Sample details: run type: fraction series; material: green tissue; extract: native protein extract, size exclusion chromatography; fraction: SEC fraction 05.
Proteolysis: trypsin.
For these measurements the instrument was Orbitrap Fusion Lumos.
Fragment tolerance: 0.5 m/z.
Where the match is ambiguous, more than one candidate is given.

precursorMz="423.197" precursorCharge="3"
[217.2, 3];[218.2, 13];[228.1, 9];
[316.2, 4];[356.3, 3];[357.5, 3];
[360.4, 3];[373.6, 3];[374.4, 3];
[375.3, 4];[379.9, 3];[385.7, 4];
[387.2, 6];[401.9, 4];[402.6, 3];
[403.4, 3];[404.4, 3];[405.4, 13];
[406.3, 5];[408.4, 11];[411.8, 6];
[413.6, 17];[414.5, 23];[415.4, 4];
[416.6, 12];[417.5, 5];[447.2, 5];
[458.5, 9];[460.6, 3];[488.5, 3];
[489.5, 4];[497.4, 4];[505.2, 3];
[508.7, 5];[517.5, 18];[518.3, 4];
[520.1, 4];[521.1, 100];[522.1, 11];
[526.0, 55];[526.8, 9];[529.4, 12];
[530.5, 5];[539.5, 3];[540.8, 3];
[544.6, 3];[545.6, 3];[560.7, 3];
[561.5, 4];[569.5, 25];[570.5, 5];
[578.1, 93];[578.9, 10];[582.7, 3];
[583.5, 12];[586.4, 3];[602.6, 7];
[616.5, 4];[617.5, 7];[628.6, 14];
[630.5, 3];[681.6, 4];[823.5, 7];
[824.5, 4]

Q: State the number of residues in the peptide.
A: Number of residues: 10.

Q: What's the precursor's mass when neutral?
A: It is 1266.569 Da, since (m/z − 1.00728) × 3 gives that value.

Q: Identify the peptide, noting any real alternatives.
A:
1. INFM(ox)FHEDAK	99%

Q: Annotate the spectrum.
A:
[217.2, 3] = ?;[218.2, 13] = y2;[228.1, 9] = b2;
[316.2, 4] = ?;[356.3, 3] = ?;[357.5, 3] = ?;
[360.4, 3] = ?;[373.6, 3] = ?;[374.4, 3] = ?;
[375.3, 4] = b3;[379.9, 3] = ?;[385.7, 4] = ?;
[387.2, 6] = ?;[401.9, 4] = ?;[402.6, 3] = ?;
[403.4, 3] = ?;[404.4, 3] = ?;[405.4, 13] = ?;
[406.3, 5] = ?;[408.4, 11] = ?;[411.8, 6] = ?;
[413.6, 17] = ?;[414.5, 23] = ?;[415.4, 4] = ?;
[416.6, 12] = ?;[417.5, 5] = ?;[447.2, 5] = y7++;
[458.5, 9] = ?;[460.6, 3] = ?;[488.5, 3] = ?;
[489.5, 4] = ?;[497.4, 4] = ?;[505.2, 3] = ?;
[508.7, 5] = ?;[517.5, 18] = ?;[518.3, 4] = ?;
[520.1, 4] = ?;[521.1, 100] = y8++;[522.1, 11] = ?;
[526.0, 55] = b8++;[526.8, 9] = ?;[529.4, 12] = ?;
[530.5, 5] = ?;[539.5, 3] = ?;[540.8, 3] = ?;
[544.6, 3] = ?;[545.6, 3] = ?;[560.7, 3] = ?;
[561.5, 4] = ?;[569.5, 25] = ?;[570.5, 5] = ?;
[578.1, 93] = y9++;[578.9, 10] = ?;[582.7, 3] = ?;
[583.5, 12] = ?;[586.4, 3] = ?;[602.6, 7] = ?;
[616.5, 4] = ?;[617.5, 7] = ?;[628.6, 14] = ?;
[630.5, 3] = ?;[681.6, 4] = ?;[823.5, 7] = ?;
[824.5, 4] = ?

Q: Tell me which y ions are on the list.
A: y2, y7, y8 and y9.

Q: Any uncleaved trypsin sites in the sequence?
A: It has none.

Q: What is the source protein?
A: eIF-4F 25 kDa subunit (SELMODRAFT_119068, D8SJX5), residues 182 to 191 (not unique: other genes encoding it, 1).

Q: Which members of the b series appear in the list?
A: b2, b3 and b8.